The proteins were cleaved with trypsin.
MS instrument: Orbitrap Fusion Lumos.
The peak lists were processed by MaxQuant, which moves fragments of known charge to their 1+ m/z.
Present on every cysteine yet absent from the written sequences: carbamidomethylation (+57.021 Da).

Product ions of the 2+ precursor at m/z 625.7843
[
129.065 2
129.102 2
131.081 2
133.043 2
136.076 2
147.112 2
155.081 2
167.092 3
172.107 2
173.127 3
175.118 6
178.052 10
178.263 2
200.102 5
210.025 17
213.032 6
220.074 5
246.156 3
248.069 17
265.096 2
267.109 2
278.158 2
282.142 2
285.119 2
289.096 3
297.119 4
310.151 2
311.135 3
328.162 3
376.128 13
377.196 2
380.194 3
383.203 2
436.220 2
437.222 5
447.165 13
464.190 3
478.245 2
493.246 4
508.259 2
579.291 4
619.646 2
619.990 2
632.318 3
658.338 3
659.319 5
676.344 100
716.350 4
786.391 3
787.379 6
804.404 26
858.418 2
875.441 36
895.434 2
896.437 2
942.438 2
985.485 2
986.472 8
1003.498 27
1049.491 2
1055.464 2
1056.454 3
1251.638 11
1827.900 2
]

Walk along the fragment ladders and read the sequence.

The 2+ precursor at m/z 625.7843 corresponds to a neutral mass of 1249.554 Da.

y ions: C-terminus first, starting mass water plus a proton (19.018):
y1 175.118: +156.100 = R
y2 246.156: +71.038 = A
y3 377.196: +131.040 = M
y4 478.245: +101.049 = T
y5 579.291: +101.046 = T
y6 676.344: +97.053 = P
y7 804.404: +128.060 = Q
y8 875.441: +71.037 = A
y9 1003.498: +128.057 = Q
Spacing between the final y ion and MH+: 247.06 = a gap (could be C(+57.02) + S, in either order)

b ladder from the N-terminus, baseline proton = 1.007:
b2 248.069: +247.062 = a gap (could be C(+57.02) + S, in either order)
b3 376.128: +128.059 = Q
b4 447.165: +71.037 = A

These steps get as far as (247.062 Da)QAQPTTMAR, leaving the gaps open.

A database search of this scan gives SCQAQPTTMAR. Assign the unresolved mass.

SC[+57.0215] weighs 247.063, for the gap of 247.062.
The whole peptide comes to 1249.554 Da, against 1249.554 measured.

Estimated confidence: secure
Interpreted peaks:
676.34 → y6
875.44 → y8
1003.50 → y9
804.40 → y7
248.07 → b2
376.13 → b3
447.17 → b4
986.47 → y9-NH3
787.38 → y7-NH3
175.12 → y1
200.10 → internal QA
220.07 → a2
659.32 → y6-NH3
579.29 → y5
493.25 → y9-H2O(2+)
289.10 → internal CQ
328.16 → internal QAQ
786.39 → y7-H2O
246.16 → y2
658.34 → y6-H2O
985.49 → y9-H2O
478.25 → y4
377.20 → y3
858.42 → y8-NH3
133.04 → immonium C(cam)
172.11 → internal QA-CO